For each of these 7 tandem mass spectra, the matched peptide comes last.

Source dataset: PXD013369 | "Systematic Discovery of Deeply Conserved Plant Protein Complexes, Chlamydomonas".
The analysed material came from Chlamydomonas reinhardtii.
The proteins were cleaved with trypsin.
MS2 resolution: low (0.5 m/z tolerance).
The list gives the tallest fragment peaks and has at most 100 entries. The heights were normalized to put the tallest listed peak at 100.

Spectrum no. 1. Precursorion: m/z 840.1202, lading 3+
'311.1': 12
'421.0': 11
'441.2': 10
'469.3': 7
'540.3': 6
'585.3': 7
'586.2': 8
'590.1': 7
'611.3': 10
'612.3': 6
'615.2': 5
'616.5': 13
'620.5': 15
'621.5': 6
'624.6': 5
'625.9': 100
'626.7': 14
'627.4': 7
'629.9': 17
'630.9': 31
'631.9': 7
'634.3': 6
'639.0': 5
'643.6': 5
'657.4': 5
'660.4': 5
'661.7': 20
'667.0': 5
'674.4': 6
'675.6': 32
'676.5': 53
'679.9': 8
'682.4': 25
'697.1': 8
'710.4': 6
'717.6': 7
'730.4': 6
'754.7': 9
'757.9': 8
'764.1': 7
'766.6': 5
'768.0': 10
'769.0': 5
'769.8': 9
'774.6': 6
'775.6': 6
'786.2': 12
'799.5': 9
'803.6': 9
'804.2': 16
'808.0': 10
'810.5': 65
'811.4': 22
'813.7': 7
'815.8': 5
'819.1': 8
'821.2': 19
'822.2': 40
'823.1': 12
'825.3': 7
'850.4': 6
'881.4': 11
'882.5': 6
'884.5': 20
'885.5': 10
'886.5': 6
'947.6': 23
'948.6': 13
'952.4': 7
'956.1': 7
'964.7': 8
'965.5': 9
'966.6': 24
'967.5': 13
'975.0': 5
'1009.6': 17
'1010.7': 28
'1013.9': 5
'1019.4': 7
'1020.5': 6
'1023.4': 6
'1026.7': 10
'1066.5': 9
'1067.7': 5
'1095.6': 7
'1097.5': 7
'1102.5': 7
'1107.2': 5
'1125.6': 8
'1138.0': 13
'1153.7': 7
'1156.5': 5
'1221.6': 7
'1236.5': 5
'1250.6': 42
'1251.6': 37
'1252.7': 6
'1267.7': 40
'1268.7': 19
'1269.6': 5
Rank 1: SKLASVPSGGAVAAAPSGGAAPAAGGAAAPK picked at isotope +1
Match confidence: highly likely
Lower-ranked matches: n/a
Modifications: none
Formula: C108H181N33O36
From protein: Uncharacterized protein (CHLRE_02g143050v5, A8J0R4)
Protein's organism: Chlamydomonas reinhardtii
Residues the ladder does not order: S1-V6, P7-G10, A11-A13, G19-A20, P22-A29, P30-K31
Peak identities: 625.9 -> y16^2; 810.5 -> y10; 1250.6 -> y16; 1267.7 -> b15; 1251.6 -> y16 iso1; 966.6 -> y25^2; 811.4 -> y10 iso1; 661.7 -> y17^2; 884.5 -> b10; 1268.7 -> b15 iso1; 1009.6 -> y13; 1138.0 -> b29^2; 311.1 -> b3-18; 881.4 -> y11; 885.5 -> b10 iso1; 1066.5 -> y14; 799.5 -> a9; 819.1 -> b20^2; 586.2 -> b6; 1125.6 -> b13; 697.1 -> y18^2; 469.3 -> b5-18; 1153.7 -> y15; 882.5 -> y11 iso1; 1067.7 -> y14 iso1

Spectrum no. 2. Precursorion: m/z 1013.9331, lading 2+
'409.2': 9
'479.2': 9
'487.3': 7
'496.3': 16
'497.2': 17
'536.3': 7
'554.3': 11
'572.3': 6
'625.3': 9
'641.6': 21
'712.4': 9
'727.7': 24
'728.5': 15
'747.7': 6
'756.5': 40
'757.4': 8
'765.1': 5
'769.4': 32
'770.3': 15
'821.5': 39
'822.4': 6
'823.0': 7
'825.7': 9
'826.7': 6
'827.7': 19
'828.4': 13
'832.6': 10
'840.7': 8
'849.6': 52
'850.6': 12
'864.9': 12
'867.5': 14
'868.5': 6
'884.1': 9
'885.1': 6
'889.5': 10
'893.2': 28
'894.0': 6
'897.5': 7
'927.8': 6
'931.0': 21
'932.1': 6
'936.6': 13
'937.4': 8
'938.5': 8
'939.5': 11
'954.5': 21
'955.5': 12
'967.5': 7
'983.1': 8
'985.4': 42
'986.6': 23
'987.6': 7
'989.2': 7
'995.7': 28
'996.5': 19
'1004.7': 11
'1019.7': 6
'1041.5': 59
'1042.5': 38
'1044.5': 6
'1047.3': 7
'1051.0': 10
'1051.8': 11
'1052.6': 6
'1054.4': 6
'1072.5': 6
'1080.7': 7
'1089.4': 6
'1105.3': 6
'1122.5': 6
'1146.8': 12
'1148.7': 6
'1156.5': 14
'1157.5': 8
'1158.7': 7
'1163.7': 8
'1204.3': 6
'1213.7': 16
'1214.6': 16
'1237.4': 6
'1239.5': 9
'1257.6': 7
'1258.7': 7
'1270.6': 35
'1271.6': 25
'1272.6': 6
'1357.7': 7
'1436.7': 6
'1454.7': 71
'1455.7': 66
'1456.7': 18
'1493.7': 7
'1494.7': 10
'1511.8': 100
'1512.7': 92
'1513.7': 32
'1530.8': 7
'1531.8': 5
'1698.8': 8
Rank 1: GPSSWGPSGGDSGQGSESSFR picked at isotope +1
Match confidence: almost certain
Lower-ranked matches: n/a
Modifications: none
Formula: C83H120N26O34
From protein: Uncharacterized protein (CHLRE_12g510550v5, A0A2K3D2L5)
Protein's organism: Chlamydomonas reinhardtii
Residues the ladder does not order: G1-S3, S19-R21
Peak identities: 1511.8 -> y16; 1512.7 -> y16 iso1; 1454.7 -> y15; 1455.7 -> y15 iso1; 1041.5 -> y10; 849.6 -> y17^2; 985.4 -> b11; 756.5 -> y16^2 or b8; 1042.5 -> y10 iso1; 1270.6 -> y13; 769.4 -> y7; 893.2 -> y18^2; 1271.6 -> y13 iso1; 986.6 -> b11 iso1; 954.5 -> y9; 497.2 -> b5-18; 1213.7 -> y12; 496.3 -> y4; 770.3 -> y7 iso1; 1156.5 -> y11; 936.6 -> y19^2 or y9-18; 955.5 -> y9 iso1; 554.3 -> b6-18; 1004.7 -> prec-18^2; 1494.7 -> y16-17; 625.3 -> y5; 884.1 -> y18-18^2; 479.2 -> y4-17; 409.2 -> y3; 712.4 -> y6; 1239.5 -> b14-18; 1157.5 -> y11 iso1; 967.5 -> b11-18; 1257.6 -> b14; 1493.7 -> y16-18; 1530.8 -> b17; 487.3 -> a5; 897.5 -> y8; 1357.7 -> y14; 1436.7 -> y15-18; 1072.5 -> b12; 572.3 -> b6; 1044.5 -> a12; 1531.8 -> b17 iso1

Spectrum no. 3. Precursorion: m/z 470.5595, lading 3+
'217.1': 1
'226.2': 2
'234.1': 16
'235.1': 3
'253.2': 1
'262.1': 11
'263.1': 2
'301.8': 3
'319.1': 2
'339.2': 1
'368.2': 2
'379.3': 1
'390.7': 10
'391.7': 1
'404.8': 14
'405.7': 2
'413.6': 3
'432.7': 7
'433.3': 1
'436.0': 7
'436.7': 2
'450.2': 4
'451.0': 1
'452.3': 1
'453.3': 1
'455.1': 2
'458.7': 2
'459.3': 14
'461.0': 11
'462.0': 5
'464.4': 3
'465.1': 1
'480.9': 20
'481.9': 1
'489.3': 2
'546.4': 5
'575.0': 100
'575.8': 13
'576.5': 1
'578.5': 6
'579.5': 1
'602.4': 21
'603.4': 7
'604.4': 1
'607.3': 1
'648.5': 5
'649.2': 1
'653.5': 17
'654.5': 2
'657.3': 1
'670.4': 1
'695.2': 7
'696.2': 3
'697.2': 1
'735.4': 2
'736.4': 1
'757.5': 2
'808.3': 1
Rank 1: NFGMPQPN[Deamidated]GYRK
Match confidence: highly likely
Lower-ranked matches: n/a
Modifications: deamidation on N8
Formula: C62H92N18O18S
Precursor mass error: +0.6 ppm
From protein: acetyl-CoA carboxytransferase (CHLRE_12g519100v5, A8J646)
Protein's organism: Chlamydomonas reinhardtii
Residues the ladder does not order: P5-Q6, P7-K12
Peak identities: 575.0 -> y10^2; 480.9 -> y8^2; 234.1 -> a2; 262.1 -> b2; 546.4 -> y9^2; 648.5 -> y11^2; 450.2 -> b4; 735.4 -> y6; 368.2 -> y6^2; 451.0 -> b4 iso1; 736.4 -> y6 iso1

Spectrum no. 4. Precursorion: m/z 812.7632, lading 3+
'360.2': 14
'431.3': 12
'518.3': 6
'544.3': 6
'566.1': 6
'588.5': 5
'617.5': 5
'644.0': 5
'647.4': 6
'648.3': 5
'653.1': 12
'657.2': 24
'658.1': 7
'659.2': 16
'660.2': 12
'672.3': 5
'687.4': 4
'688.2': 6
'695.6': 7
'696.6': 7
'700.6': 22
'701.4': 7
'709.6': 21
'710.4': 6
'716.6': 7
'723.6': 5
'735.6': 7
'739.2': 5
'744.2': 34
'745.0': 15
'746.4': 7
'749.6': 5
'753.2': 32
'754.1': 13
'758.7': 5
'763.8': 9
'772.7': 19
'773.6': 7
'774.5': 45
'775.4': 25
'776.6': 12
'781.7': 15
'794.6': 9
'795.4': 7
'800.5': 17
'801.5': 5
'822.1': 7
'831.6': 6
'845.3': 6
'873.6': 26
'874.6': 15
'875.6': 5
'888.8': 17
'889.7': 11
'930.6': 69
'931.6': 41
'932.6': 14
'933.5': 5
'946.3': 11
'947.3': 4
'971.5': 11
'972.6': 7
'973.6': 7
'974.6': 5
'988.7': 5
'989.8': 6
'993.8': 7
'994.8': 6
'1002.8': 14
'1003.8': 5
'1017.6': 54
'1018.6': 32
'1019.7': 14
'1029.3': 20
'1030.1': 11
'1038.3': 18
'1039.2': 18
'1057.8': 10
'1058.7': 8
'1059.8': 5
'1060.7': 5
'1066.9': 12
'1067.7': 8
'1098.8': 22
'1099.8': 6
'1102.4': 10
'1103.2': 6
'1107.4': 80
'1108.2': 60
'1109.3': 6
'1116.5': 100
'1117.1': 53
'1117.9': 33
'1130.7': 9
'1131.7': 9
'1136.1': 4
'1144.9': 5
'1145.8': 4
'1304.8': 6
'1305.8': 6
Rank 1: VKEFLETGTVAELSGVDDLAGVGK picked at isotope +2
Match confidence: almost certain
Lower-ranked matches: n/a
Modifications: none
Formula: C107H176N26O38
From protein: Crossover junction endonuclease MUS81-like HHH domain-containing protein (CHLRE_09g388726v5, A0A2K3DDZ0)
Protein's organism: Chlamydomonas reinhardtii
Residues the ladder does not order: V1-L5, G8-E12, G23-K24
Peak identities: 1116.5 -> b22^2; 930.6 -> y10; 1017.6 -> y11; 774.5 -> y8; 931.6 -> y10 iso1; 744.2 -> b14-18^2; 1018.6 -> y11 iso1; 753.2 -> b14^2; 873.6 -> y9; 775.4 -> y8 iso1; 700.6 -> b13-18^2; 709.6 -> b13^2; 1029.3 -> b20-18^2; 772.7 -> b15-18^2; 1038.3 -> b20^2; 888.8 -> b17^2; 781.7 -> b15^2; 874.6 -> y9 iso1; 360.2 -> y4; 1002.8 -> b19^2; 1066.9 -> b21^2; 653.1 -> b12^2; 431.3 -> y5; 946.3 -> b18^2; 1057.8 -> b21-18^2; 1130.7 -> y12; 794.6 -> y17^2; 746.4 -> b6; 1305.8 -> b12 iso1; 1304.8 -> b12; 544.3 -> y6; 617.5 -> b5

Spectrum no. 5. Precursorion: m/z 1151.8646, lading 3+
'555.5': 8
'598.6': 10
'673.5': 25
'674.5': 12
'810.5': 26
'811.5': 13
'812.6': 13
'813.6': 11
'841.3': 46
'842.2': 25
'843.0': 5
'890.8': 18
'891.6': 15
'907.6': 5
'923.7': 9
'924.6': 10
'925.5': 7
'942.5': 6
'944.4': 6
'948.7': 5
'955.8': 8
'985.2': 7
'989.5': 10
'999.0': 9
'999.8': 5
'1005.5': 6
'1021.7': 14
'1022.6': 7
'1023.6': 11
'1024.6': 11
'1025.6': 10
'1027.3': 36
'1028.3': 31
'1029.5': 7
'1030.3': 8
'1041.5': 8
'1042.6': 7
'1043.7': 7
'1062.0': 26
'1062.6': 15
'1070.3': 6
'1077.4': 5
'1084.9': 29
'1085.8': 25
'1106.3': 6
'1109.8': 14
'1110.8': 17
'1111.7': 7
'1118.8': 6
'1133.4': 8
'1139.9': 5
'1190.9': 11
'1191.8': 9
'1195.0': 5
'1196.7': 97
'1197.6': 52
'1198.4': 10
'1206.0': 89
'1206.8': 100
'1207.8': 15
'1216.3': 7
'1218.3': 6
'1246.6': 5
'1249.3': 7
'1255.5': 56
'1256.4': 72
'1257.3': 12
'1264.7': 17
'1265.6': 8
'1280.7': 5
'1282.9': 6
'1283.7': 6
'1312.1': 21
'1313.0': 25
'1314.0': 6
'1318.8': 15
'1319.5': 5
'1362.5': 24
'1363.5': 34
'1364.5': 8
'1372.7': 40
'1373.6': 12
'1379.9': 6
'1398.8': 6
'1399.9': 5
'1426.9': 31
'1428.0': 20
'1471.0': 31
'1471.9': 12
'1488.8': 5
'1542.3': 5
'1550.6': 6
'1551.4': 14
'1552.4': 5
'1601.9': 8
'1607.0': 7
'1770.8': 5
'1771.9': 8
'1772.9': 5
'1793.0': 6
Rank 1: YSTC[Carbamidomethyl]SETLVLEDGSEVGPC[Carbamidomethyl]SAVWIHPVN[Deamidated]GMR picked at isotope +2
Match confidence: highly likely
Lower-ranked matches: n/a
Modifications: carbamidomethylation on C4, carbamidomethylation on C19 and deamidation on N28
Formula: C147H227N39O51S3
From protein: Kazal-like domain-containing protein (CHLRE_14g632450v5, A0A2K3CYT0)
Protein's organism: Chlamydomonas reinhardtii
Residues the ladder does not order: Y1-T3, T7-L8, L10-E11, G17-S20, A21-W23, I24-R31
Peak identities: 1206.0 -> y22^2; 1255.5 -> y23^2 or b23-18^2; 841.3 -> y15^2; 1027.3 -> y19^2; 1471.0 -> y27^2; 1426.9 -> y26^2; 1084.9 -> y20^2; 1362.5 -> y25^2; 1312.1 -> y24^2 or b24-18^2; 890.8 -> y16^2; 1264.7 -> b23^2; 1023.6 -> b9-18; 924.6 -> y8; 999.0 -> y18^2; 1041.5 -> b9; 955.8 -> y17^2; 925.5 -> y8 iso1; 1550.6 -> y28^2; 942.5 -> b8; 1770.8 -> b16; 1280.7 -> y11; 1077.4 -> b20-18^2

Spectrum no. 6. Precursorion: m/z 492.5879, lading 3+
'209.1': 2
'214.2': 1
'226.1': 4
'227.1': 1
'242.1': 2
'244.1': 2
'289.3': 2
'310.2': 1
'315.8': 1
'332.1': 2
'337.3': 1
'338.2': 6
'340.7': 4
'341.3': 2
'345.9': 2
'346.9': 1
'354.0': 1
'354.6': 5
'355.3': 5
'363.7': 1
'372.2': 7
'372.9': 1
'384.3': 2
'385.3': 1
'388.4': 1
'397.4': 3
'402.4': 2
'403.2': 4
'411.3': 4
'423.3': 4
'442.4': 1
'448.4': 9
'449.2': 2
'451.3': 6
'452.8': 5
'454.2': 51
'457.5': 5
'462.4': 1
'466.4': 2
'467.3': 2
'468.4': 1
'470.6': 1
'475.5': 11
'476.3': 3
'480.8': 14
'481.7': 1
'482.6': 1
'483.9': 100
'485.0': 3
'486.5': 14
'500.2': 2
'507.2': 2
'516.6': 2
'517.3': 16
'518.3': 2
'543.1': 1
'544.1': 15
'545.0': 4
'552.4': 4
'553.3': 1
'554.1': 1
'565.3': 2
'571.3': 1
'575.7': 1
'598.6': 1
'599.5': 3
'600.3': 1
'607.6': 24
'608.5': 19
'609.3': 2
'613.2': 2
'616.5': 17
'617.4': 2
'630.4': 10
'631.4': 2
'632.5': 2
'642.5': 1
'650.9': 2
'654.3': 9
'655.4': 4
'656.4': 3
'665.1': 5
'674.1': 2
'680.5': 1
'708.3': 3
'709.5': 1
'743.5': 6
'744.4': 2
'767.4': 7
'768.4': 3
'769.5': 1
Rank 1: DKQQAHLFC[Carbamidomethyl]SLK picked at isotope +1
Match confidence: almost certain
Lower-ranked matches: n/a
Modifications: carbamidomethylation on C9
Formula: C64H103N19O19S
From protein: ubiquitinyl hydrolase 1 (CHLRE_07g336200v5, A0A2K3DKA3)
Protein's organism: Chlamydomonas reinhardtii
Residues the ladder does not order: A5-H6, C9-K12
Peak identities: 454.2 -> y11^3; 616.5 -> y10^2; 486.5 -> prec-18^3; 654.3 -> y5; 767.4 -> y6; 372.2 -> b3; 655.4 -> y5 iso1; 768.4 -> y6 iso1; 708.3 -> b6; 500.2 -> b4; 507.2 -> y4; 244.1 -> b2; 709.5 -> b6 iso1

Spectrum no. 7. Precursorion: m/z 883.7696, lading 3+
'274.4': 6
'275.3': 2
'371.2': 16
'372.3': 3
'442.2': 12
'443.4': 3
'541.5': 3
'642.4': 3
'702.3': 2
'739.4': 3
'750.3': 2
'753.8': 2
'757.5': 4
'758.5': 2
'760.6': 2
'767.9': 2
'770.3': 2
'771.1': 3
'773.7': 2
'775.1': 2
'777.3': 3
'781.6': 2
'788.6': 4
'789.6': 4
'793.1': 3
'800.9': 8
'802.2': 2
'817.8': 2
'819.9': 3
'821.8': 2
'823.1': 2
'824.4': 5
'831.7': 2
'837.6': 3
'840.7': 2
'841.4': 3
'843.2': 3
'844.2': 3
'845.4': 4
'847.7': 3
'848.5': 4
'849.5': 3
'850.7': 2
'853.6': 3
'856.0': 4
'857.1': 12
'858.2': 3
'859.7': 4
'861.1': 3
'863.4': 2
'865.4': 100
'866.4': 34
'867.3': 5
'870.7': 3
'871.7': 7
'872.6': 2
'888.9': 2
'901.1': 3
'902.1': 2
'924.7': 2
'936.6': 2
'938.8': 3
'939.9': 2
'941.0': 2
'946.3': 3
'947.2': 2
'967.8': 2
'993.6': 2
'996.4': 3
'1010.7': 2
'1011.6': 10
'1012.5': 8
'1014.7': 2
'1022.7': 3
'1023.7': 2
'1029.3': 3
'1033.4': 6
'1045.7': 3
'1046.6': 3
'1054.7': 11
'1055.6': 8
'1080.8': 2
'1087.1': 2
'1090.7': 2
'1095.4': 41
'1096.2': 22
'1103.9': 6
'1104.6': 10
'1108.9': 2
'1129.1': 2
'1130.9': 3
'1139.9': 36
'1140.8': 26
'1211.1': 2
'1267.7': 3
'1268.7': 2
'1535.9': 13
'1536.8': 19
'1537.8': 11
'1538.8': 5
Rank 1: VMPDPWDGLPSYFAALMDTVAPVR picked at isotope +1
Match confidence: almost certain
Lower-ranked matches: n/a
Modifications: none
Formula: C122H182N28O34S2
From protein: Glycoside-hydrolase family GH114 TIM-barrel domain-containing protein (CHLRE_06g307650v5, A0A2K3DRG0)
Protein's organism: Chlamydomonas reinhardtii
Residues the ladder does not order: V1-D7, G8-L9, S11-M17, V23-R24
Peak identities: 1139.9 -> b21^2; 371.2 -> y3; 442.2 -> y4; 1011.6 -> b9; 1012.5 -> b9 iso1; 274.4 -> y2; 757.5 -> y7; 642.4 -> y6; 372.3 -> y3 iso1; 841.4 -> b7; 541.5 -> y5; 771.1 -> y14^2; 758.5 -> y7 iso1; 993.6 -> b9-18